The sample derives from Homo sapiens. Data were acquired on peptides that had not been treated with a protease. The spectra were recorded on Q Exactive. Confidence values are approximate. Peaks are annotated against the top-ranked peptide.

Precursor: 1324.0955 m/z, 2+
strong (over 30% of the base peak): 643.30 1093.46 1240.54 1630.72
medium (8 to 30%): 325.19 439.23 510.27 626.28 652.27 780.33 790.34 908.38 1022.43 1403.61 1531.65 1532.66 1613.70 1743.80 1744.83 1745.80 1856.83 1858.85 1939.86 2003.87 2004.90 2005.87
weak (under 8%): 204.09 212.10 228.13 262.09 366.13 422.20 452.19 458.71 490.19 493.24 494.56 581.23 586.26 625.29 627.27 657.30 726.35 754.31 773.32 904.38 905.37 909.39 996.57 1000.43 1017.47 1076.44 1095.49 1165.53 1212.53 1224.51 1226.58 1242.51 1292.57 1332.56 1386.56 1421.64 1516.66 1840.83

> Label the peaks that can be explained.
PN internal	212.10
QV internal	228.13
NM(ox) internal	262.09
PNL internal	325.19
PNLN internal	439.23
b4	452.19
PNLNA internal	510.27
b5	581.23
y6-H2O	625.29
y6-NH3	626.28
y6	643.30
b6	652.27
y7-NH3	773.32
b7	780.33
y7	790.34
y8	904.38
b8	908.38
y9-NH3	1000.43
y9	1017.47
b9	1022.43
b10-NH3	1076.44
b10	1093.46
y11-H2O	1226.58
b11	1240.54
b12-NH3	1386.56
b12	1403.61
b13	1531.65
b13 isotope	1532.66
b14-NH3	1613.70
b14	1630.72
b15	1743.80
b16-NH3	1840.83
b17	2004.90

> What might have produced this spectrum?
AQHDEAQQNAFYQVLNM(ox)PNLNAD (firm, 99%)

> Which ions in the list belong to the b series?
b4, b5, b6, b7, b8, b9, b10, b11, b12, b13, b14, b15 and b17.

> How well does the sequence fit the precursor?
The calculated m/z is 1324.0957, so the error is -0.2 ppm.